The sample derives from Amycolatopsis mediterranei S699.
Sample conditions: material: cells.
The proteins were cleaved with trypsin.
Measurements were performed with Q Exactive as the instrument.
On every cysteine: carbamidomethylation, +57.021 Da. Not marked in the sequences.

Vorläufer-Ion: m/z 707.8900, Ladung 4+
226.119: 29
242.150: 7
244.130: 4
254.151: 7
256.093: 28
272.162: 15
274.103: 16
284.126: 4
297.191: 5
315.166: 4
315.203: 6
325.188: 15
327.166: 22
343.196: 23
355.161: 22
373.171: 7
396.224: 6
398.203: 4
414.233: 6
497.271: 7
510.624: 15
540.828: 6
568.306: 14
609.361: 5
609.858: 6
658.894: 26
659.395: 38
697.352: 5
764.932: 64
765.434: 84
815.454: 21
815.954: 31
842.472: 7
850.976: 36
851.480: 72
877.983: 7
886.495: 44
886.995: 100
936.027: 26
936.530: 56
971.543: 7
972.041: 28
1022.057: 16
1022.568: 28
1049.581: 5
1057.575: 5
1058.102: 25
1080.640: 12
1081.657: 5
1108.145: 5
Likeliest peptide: ADSVATAVATAVAATPDVHPTEVILRPR (confidence 90%)
Mods: none; Explained intensity: 73%; Backbone bonds with an ion: 13 of 27; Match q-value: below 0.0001; Order not shown by the fragments: A1-S3, A5-V8, P16-D17, P20-R28
Interpreted peaks: 765.434 is y13^2 13C | 851.480 is y15^2 13C | 764.932 is y13^2 | 936.530 is y17^2 13C | 886.495 is y16^2 | 659.395 is y11^2 13C | 850.976 is y15^2 | 815.954 is y14^2 13C | 226.119 is internal ATA-H2O | 1022.568 is y19^2 13C | 256.093 is b3-H2O | 658.894 is y11^2 | 936.027 is y17^2 | 343.196 is internal VATA | 355.161 is b4-H2O | 815.454 is y14^2 | 1022.057 is y19^2 | 274.103 is b3 | 272.162 is internal VAT | 1080.640 is y9 | 877.983 is y16-NH3^2 | 254.151 is internal VAT-H2O | 971.543 is y18^2 | 842.472 is y15-NH3^2 | 373.171 is b4 | 242.150 is internal AVA | 609.858 is y10^2 13C | 540.828 is y9^2 | 1057.575 is y20^2 | 697.352 is b8-H2O | 609.361 is y10^2 | 244.130 is internal ATA